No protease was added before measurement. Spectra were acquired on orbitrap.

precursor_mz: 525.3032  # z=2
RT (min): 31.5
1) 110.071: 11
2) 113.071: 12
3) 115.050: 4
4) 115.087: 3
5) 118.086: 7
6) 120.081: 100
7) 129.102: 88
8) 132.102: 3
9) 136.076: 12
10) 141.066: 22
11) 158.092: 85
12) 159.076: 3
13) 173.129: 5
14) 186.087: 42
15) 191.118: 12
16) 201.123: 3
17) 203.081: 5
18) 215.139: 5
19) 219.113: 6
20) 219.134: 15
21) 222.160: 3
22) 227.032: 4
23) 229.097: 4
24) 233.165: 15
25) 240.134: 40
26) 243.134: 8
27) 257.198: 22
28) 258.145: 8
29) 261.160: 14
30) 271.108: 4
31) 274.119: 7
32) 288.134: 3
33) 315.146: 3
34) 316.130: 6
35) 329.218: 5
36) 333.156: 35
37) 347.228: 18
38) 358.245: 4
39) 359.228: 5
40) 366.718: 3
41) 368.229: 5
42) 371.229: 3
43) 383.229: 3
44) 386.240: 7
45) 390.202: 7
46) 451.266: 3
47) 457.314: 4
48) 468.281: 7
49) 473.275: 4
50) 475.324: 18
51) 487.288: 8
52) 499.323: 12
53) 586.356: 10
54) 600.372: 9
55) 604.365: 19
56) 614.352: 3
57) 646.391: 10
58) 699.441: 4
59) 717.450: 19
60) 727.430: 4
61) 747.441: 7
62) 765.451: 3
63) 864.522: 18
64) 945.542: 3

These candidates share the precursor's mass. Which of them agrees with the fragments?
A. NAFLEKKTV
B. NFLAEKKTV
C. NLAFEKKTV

NAFLEKKTV (A). The b and y ion matches total 11 for A, 6 for B and 6 for C.

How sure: 99%
Peak annotations:
  118.086 y1+
  120.081 imm F
  158.092 a2+
  186.087 b2+
  191.118 int(AF-CO)
  201.123 y2-H2O+
  215.139 int(LE-CO)
  219.113 int(AF)
  219.134 y2+
  233.165 int(FL-CO)
  240.134 int(EK-H2O)
  243.134 int(LE)
  257.198 int(KK)
  258.145 int(EK)
  261.160 int(FL)
  315.146 b3-H2O+
  316.130 b3-NH3+
  329.218 y3-H2O+
  333.156 b3+
  347.228 y3+
  358.245 int(KKT)
  359.228 y6++
  368.229 int(EKK-H2O)
  371.229 int(LEK)
  386.240 int(EKK)
  390.202 int(FLE)
  457.314 y4-H2O+
  468.281 y8++
  475.324 y4+
  487.288 int(EKKT)
  499.323 int(LEKK)
  586.356 y5-H2O+
  604.365 y5+
  699.441 y6-H2O+
  717.450 y6+
  864.522 y7+